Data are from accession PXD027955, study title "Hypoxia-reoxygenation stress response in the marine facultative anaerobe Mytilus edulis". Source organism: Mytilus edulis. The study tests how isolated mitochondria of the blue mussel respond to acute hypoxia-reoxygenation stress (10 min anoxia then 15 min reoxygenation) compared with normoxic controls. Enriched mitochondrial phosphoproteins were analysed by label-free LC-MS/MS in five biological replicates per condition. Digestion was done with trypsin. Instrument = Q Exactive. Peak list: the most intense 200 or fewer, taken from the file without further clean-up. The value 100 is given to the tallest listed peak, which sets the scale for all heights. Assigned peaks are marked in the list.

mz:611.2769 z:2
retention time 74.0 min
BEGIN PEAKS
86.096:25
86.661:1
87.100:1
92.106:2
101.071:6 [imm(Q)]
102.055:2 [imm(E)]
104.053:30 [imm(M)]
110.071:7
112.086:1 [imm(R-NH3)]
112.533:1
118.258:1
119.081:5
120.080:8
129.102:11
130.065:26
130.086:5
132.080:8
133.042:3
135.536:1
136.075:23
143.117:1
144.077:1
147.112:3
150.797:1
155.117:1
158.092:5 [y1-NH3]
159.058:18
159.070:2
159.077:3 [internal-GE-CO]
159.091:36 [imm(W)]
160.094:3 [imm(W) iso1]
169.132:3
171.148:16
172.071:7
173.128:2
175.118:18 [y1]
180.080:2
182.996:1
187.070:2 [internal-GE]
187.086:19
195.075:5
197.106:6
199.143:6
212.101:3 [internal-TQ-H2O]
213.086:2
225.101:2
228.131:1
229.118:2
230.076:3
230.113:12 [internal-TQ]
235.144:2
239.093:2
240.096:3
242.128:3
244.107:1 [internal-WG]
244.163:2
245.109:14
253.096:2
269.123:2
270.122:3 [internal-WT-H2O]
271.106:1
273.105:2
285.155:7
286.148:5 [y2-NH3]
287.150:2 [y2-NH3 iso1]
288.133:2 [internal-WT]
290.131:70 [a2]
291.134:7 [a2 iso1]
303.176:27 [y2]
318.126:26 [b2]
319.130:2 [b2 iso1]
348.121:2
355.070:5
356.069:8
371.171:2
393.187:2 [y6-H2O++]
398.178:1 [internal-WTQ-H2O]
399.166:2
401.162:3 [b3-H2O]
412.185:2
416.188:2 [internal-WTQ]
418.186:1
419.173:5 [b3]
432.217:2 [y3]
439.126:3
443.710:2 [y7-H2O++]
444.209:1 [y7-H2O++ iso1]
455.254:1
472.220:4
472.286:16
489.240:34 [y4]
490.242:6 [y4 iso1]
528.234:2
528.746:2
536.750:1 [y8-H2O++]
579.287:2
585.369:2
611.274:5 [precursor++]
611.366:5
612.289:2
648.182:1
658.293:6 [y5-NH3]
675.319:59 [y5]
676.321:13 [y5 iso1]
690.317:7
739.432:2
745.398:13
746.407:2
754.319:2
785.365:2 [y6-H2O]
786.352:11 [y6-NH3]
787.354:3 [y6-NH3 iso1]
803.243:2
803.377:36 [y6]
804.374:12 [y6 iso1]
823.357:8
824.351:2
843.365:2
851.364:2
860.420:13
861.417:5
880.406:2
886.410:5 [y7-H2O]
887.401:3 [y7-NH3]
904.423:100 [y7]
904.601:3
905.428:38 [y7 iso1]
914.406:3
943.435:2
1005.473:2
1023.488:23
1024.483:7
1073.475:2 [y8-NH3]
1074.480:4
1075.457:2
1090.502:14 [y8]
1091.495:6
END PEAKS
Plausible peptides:
- MWTQWGEQR (almost certain, 99%)
Modifications: none
Theoretical neutral mass: 1220.5397 Da
Precursor error: -0.4 ppm
Intensity explained: 59%
Bonds covered: 8 of 8
Precursor neutral mass: 1220.539 Da
Order not shown by the fragments: none